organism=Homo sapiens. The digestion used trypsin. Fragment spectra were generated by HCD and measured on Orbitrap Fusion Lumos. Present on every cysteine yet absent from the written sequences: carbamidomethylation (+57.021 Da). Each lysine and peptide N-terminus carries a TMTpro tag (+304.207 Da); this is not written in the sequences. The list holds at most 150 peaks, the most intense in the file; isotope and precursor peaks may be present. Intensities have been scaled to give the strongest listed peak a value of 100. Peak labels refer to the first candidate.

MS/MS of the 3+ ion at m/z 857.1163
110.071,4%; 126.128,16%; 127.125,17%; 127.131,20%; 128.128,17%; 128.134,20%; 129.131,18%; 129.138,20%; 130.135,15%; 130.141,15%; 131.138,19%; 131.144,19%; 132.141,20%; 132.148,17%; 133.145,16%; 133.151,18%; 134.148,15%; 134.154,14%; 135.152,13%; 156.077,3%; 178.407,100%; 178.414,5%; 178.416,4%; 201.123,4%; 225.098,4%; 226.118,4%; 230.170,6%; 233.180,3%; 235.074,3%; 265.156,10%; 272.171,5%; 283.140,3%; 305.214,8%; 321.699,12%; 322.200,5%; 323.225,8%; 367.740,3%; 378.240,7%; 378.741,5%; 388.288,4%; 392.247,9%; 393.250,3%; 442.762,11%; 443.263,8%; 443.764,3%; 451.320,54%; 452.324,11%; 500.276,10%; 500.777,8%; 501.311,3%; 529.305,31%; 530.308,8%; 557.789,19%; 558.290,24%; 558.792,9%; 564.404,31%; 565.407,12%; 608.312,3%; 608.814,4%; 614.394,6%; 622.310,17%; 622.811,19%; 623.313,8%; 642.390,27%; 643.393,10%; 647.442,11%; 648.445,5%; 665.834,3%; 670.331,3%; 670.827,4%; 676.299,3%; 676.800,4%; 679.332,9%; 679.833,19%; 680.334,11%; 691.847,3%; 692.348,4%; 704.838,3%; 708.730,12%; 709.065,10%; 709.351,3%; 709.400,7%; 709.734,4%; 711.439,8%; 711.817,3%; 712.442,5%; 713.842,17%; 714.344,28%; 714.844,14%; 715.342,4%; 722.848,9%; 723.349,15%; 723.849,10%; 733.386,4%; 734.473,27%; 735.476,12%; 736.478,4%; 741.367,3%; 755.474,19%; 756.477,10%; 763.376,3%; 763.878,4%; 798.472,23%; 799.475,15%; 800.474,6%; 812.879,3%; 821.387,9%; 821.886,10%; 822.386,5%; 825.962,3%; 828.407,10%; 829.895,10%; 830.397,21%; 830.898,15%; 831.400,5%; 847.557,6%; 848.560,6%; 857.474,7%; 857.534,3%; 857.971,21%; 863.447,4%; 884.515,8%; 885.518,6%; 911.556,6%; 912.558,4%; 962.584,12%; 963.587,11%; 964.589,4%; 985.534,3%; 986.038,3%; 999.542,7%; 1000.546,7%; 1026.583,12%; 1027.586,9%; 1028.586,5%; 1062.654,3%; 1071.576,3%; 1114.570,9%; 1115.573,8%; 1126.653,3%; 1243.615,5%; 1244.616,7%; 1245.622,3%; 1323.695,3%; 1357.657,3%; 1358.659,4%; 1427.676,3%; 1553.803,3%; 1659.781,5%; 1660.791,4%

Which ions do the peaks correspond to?
451.320 [y1], 564.404 [y2], 711.439 [y3], 798.472 [y4], 911.556 [y5], 1026.583 [y6], 392.247 [b1], 529.305 [b2], 265.156 [b2++], 642.390 [b3], 321.699 [b3++], 755.474 [b4], 378.240 [b4++], 884.515 [b5], 442.762 [b5++], 999.542 [b6], 500.276 [b6++], 1114.570 [b7], 557.789 [b7++], 1243.615 [b8], 622.310 [b8++], 1357.657 [b9], 679.332 [b9++], 722.848 [b10++], 829.895 [b12++], 647.442 [y3-CH4SO], 734.473 [y4-CH4SO], 847.557 [y5-CH4SO], 962.584 [y6-CH4SO], 670.331 [b9-H2O++], 713.842 [b10-H2O++], 763.376 [b11-H2O++], 821.387 [b12-NH3++], 501.311 [a2], 614.394 [a3], 201.123 [int IS], 235.074 [int SM[+15.9949]], 110.071 [immonium H], 305.214 [intact tag], 126.128 [reporter], 127.125 [reporter], 127.131 [reporter], 128.128 [reporter], 128.134 [reporter], 129.131 [reporter], 129.138 [reporter], 130.135 [reporter], 130.141 [reporter], 131.138 [reporter], 131.144 [reporter], 132.141 [reporter], 132.148 [reporter], 133.145 [reporter], 133.151 [reporter], 134.148 [reporter], 134.154 [reporter], 135.152 [reporter], 322.200 [b3++ isotope], 378.741 [b4++ isotope], 393.250 [b1 isotope], 443.263 [b5++ isotope], 443.764 [b5++ 2nd isotope], 452.324 [y1 isotope], 500.777 [b6++ isotope], 530.308 [b2 isotope], 558.290 [b7++ isotope], 558.792 [b7++ 2nd isotope], 565.407 [y2 isotope], 622.811 [b8++ isotope], 623.313 [b8++ 2nd isotope], 643.393 [b3 isotope], 648.445 [y3-CH4SO isotope], 670.827 [b9-H2O++ isotope], 712.442 [y3 isotope], 714.344 [b10-H2O++ isotope], 714.844 [b10-H2O++ 2nd isotope], 715.342 [b10-H2O++ 3rd isotope], 735.476 [y4-CH4SO isotope], 736.478 [y4-CH4SO 2nd isotope], 756.477 [b4 isotope], 763.878 [b11-H2O++ isotope], 799.475 [y4 isotope], 800.474 [y4 2nd isotope], 821.886 [b12-NH3++ isotope], 822.386 [b12-NH3++ 2nd isotope], 848.560 [y5-CH4SO isotope], 885.518 [b5 isotope], 912.558 [y5 isotope], 963.587 [y6-CH4SO isotope], 964.589 [y6-CH4SO 2nd isotope], 1000.546 [b6 isotope], 1027.586 [y6 isotope], 1028.586 [y6 2nd isotope], 1115.573 [b7 isotope], 1244.616 [b8 isotope], 1245.622 [b8 2nd isotope], 1358.659 [b9 isotope]

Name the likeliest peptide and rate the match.
SHILEDDENSVDISM[+15.9949]LK (near certain, 99%)

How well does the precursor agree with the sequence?
We calculate m/z 857.1152, so the error is +1.3 ppm.

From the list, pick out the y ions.
y1, y2, y3, y4, y5 and y6.

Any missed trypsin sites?
It has none.